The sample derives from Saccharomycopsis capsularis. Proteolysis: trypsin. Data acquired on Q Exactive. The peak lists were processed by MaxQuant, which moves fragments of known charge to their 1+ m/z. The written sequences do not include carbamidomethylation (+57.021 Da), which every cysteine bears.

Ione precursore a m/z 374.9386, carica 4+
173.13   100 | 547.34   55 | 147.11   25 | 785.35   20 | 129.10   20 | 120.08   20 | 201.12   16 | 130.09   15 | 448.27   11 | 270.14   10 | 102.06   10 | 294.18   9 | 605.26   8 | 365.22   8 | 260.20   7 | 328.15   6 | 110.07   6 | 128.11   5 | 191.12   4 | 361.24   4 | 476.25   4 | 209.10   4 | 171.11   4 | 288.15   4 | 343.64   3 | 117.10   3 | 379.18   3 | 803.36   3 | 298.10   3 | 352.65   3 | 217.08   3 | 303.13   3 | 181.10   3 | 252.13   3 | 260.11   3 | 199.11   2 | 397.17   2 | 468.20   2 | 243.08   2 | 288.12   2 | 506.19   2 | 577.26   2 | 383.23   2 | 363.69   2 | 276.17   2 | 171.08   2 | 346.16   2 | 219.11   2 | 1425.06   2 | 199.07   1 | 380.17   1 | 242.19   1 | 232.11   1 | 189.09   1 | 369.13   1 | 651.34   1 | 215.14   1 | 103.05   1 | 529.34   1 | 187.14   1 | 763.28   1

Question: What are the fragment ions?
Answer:
| m/z | ion |
|---|---|
| 102.06 | E immonium |
| 110.07 | H immonium |
| 120.08 | F immonium |
| 129.10 | y(1)-H2O |
| 130.09 | y(1)-NH3 |
| 147.11 | y(1) |
| 232.11 | a(2) |
| 260.11 | b(2) |
| 276.17 | y(2)-H2O |
| 288.12 | internal-SEA |
| 294.18 | y(2) |
| 303.13 | b(5)²⁺ |
| 346.16 | internal-HAH |
| 365.22 | y(3) |
| 369.13 | internal-CHA |
| 397.17 | b(3) |
| 468.20 | b(4) |
| 476.25 | y(4)-H2O |
| 506.19 | internal-CHAH |
| 577.26 | a(5) |
| 605.26 | b(5) |
| 785.35 | b(7)-H2O |
| 803.36 | b(7) |

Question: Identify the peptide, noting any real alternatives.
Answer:
- VCHAHPTLSEAFK (confidence 0.99)

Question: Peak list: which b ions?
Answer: b2, b3, b4, b5 and b7.

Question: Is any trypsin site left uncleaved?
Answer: Zero.

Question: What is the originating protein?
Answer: Dihydrolipoyl dehydrogenase (DASC09_015950, A0AAV5QH61, Saccharomycopsis crataegensis), residues 469 to 481.

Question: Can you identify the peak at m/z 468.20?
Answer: m/z 468.20 = b(4); the first 4 residues (VCHA), charge 1+.